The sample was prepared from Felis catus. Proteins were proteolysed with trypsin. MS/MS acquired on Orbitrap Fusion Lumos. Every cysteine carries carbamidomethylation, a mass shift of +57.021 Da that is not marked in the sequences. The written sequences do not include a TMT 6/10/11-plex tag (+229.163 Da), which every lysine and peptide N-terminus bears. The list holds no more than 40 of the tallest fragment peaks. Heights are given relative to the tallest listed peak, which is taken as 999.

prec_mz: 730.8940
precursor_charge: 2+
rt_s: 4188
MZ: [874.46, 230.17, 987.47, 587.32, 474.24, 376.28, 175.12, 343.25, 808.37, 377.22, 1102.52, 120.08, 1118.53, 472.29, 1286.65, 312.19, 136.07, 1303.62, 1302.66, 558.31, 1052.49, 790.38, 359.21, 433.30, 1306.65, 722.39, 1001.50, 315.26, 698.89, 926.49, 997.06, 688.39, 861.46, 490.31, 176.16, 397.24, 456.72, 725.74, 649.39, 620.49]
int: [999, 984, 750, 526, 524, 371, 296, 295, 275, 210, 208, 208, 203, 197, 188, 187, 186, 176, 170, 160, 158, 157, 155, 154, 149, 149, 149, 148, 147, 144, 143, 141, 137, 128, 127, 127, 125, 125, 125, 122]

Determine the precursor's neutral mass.
Taking the proton mass 1.00728 off the m/z and then multiplying by 2 gives 1459.773 Da.

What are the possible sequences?
1. LEN[Deamidated]GEVETIAR | 99%

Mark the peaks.
y1 = 175.12; tag ion = 230.17; a1 = 315.26; b1 = 343.25; b2 = 472.29; b3 = 587.32; y6 = 688.39; y8 = 874.46; b7 = 1001.50; y10 = 1118.53; b10 = 1286.65

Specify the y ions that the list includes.
y1, y6, y8 and y10.

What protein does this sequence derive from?
Adipocyte plasma membrane-associated protein (APMAP, A0ABI7VY13), residues 195 to 205.